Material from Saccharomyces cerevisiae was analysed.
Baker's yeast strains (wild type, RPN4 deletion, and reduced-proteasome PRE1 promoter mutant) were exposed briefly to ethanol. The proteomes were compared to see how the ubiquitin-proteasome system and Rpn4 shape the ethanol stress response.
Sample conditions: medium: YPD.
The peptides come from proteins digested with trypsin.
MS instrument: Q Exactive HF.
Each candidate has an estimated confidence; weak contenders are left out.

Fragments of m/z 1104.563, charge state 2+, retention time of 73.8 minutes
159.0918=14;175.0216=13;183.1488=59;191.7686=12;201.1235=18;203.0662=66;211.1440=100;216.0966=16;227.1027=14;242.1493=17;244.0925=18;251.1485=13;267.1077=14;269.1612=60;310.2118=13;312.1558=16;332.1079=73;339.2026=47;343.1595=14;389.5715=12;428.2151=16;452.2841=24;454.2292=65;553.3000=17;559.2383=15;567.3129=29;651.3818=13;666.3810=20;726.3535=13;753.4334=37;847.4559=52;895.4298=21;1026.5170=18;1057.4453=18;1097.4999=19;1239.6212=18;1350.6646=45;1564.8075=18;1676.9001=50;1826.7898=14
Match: SDEVTPLVQNVTGDKENLHI, 0.90
Elemental formula: C94H154N26O35 | Share of listed intensity explained: 36% | Bond coverage: 7 of 19 | Precursor neutral mass: 2207.111 Da | Peptide ends: one end was not made by the enzyme | Residues whose order the peaks leave open: S1-D2, V4-T5, P6-Q9, N10-V11, T12-D14, K15-L18, H19-I20
Fragment matches:
159.0918=14 = none;175.0216=13 = none;183.1488=59 = none;191.7686=12 = none;201.1235=18 = none;203.0662=66 = b2;211.1440=100 = none;216.0966=16 = none;227.1027=14 = none;242.1493=17 = none;244.0925=18 = none;251.1485=13 = y2-H2O;267.1077=14 = none;269.1612=60 = y2;310.2118=13 = internal PLV;312.1558=16 = none;332.1079=73 = b3;339.2026=47 = none;343.1595=14 = none;389.5715=12 = none;428.2151=16 = none;452.2841=24 = none;454.2292=65 = none;553.3000=17 = none;559.2383=15 = none;567.3129=29 = none;651.3818=13 = internal PLVQNV;666.3810=20 = none;726.3535=13 = none;753.4334=37 = y6;847.4559=52 = none;895.4298=21 = none;1026.5170=18 = y9;1057.4453=18 = none;1097.4999=19 = none;1239.6212=18 = y11;1350.6646=45 = y12-NH3;1564.8075=18 = none;1676.9001=50 = y15;1826.7898=14 = none